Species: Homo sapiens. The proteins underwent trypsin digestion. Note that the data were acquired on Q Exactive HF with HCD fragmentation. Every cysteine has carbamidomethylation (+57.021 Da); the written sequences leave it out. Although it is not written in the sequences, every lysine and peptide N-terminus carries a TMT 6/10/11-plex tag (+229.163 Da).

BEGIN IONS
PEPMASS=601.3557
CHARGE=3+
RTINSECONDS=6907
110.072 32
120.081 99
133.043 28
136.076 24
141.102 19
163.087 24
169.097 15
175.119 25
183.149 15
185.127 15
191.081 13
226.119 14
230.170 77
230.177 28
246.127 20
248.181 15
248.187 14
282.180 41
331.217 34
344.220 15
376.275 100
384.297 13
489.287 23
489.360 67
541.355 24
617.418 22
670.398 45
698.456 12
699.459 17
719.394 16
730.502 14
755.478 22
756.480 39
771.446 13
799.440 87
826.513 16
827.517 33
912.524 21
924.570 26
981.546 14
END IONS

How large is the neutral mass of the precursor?
Neutral mass = 3 × (m/z − 1.00728) = 1801.045 Da.

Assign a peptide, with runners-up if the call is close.
#1 TPLEELCLQIK - 99%

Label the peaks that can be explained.
133.043 [C(cam) immonium] | 230.170 [intact tag] | 331.217 [b1] | 376.275 [y1] | 489.360 [y2] | 541.355 [b3] | 617.418 [y3] | 670.398 [b4] | 730.502 [y4] | 771.446 [a5] | 799.440 [b5] | 912.524 [b6]

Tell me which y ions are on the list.
y1, y2, y3 and y4.

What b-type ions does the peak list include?
b1, b3, b4, b5 and b6.